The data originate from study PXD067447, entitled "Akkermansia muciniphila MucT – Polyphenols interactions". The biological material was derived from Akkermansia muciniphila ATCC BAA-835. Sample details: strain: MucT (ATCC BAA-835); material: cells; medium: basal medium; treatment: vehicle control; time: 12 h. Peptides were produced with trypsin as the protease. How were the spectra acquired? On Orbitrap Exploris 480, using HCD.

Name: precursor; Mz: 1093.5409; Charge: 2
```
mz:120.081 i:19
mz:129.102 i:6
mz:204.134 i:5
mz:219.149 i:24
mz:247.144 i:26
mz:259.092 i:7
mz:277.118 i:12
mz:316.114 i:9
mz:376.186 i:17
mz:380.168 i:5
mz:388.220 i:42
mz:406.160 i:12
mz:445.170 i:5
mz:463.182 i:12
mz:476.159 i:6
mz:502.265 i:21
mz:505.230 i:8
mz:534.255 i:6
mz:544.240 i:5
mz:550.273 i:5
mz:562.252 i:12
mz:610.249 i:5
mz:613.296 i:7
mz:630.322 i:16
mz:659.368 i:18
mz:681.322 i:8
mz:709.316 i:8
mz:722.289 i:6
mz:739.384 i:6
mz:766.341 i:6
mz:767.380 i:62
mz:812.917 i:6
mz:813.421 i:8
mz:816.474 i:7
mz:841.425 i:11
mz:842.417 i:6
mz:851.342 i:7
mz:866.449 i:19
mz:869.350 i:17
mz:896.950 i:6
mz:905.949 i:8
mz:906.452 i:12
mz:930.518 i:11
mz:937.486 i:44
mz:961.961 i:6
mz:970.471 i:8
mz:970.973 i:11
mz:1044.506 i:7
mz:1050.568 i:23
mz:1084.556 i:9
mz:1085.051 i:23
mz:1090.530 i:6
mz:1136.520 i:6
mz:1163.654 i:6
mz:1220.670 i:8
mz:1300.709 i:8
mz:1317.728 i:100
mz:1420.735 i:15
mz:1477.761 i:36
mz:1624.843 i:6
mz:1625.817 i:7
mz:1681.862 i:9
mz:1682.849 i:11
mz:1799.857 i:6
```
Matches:
  VFEEGFGCPGLIAVHQNPSGK	99%
Mods: none
Chemical formula: C98H148N26O29S
Explained intensity: 85%
Backbone bonds with an ion: 17 of 20
Protein match: Ketol-acid reductoisomerase (NADP(+)) (ilvC, B2URB8)
Organism: Akkermansia muciniphila
Residues the ladder does not order: V1-F2, P18-S19, G20-K21
Peak annotations:
- 120.081: F immonium
- 129.102: y1-18
- 204.134: y2
- 219.149: a2
- 247.144: b2
- 259.092: EE internal
- 277.118: FE internal
- 316.114: EEG internal
- 376.186: b3
- 380.168: HQN internal
- 388.220: y4
- 406.160: FEE internal
- 463.182: FEEG internal
- 502.265: y5
- 505.230: b4
- 534.255: a5
- 544.240: b5-18
- 562.252: b5
- 613.296: y6-17
- 630.322: y6
- 659.368: y13^2+
- 681.322: a6
- 709.316: b6
- 739.384: y15^2+
- 766.341: b7
- 767.380: y7
- 812.917: y16^2+
- 813.421: y16^2+ iso1
- 841.425: y17^2+
- 851.342: b8-18
- 866.449: y8
- 869.350: b8
- 896.950: y18-18^2+
- 905.949: y18^2+
- 906.452: y18^2+ iso1
- 937.486: y9
- 961.961: y19-17^2+
- 970.471: y19^2+
- 970.973: y19^2+ iso1
- 1050.568: y10
- 1163.654: y11
- 1220.670: y12
- 1300.709: y13-17
- 1317.728: y13
- 1420.735: y14
- 1477.761: y15
- 1681.862: y17